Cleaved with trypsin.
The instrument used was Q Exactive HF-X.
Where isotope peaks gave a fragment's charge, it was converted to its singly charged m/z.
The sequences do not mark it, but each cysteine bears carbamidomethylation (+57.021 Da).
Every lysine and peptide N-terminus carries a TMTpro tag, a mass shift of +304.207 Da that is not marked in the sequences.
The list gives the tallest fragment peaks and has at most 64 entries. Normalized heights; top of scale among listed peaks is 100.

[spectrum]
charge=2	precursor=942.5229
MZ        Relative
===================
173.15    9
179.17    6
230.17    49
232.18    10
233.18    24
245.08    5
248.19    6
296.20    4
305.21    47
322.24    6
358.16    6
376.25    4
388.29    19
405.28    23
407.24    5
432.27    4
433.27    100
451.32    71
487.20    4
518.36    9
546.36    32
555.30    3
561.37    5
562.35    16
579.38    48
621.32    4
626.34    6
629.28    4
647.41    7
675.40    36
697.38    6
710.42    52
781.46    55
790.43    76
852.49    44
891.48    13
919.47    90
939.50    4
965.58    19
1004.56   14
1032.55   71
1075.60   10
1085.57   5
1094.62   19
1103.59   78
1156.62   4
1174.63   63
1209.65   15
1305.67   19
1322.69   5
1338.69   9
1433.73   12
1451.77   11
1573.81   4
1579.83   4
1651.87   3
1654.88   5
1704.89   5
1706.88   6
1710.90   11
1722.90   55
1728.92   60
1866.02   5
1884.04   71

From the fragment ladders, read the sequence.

Precursor m/z = 942.5229, charge = 2+, neutral mass = 1883.031 Da.

y series, C-terminal end first, starting from the mass of water plus a proton (19.018):
y1 451.32: +432.30 = K(+304.21)
y2 579.38: +128.06 = Q
y3 710.42: +131.04 = M
y4 781.46: +71.04 = A
y5 852.49: +71.03 = A
y6 965.58: +113.09 = L/I
y7 1094.62: +129.04 = E
y8 1209.65: +115.03 = D
y9 1338.69: +129.04 = E
y10 1451.77: +113.08 = L/I
Difference between MH+ and the last y ion: 432.27 = Q with the terminal +304.21

The b ladder begins at 1.007 (a proton) and is read from the N-terminus:
b1 433.27: +432.26 = Q with the terminal +304.21
b2 546.36: +113.09 = L/I
b3 675.40: +129.04 = E
b4 790.43: +115.03 = D
b5 919.47: +129.04 = E
b6 1032.55: +113.08 = L/I
b7 1103.59: +71.04 = A
b8 1174.63: +71.04 = A
b9 1305.67: +131.04 = M
b10 1433.73: +128.06 = Q
Remaining mass between the last b ion and MH+ - H2O: 432.30 = K(+304.21)

The matched sequence, QLEDELAAMQK, has a theoretical mass of 1883.032 Da. Caveat: nothing in these steps tells L from I.

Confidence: very high
Marked peaks: internal ED = 245.08; cleaved tag = 305.21; internal LED = 358.16; a1 = 405.28; b1 = 433.27; y1 = 451.32; internal LEDE = 487.20; a2 = 518.36; b2 = 546.36; y2-H2O = 561.37; y2-NH3 = 562.35; y2 = 579.38; a3 = 647.41; b3 = 675.40; y3 = 710.42; y4 = 781.46; b4 = 790.43; y5 = 852.49; a5 = 891.48; b5 = 919.47; y6 = 965.58; a6 = 1004.56; b6 = 1032.55; a7 = 1075.60; b7-H2O = 1085.57; y7 = 1094.62; b7 = 1103.59; b8-H2O = 1156.62; b8 = 1174.63; y8 = 1209.65; b9 = 1305.67; y9 = 1338.69; b10 = 1433.73; y10 = 1451.77; p = 1884.04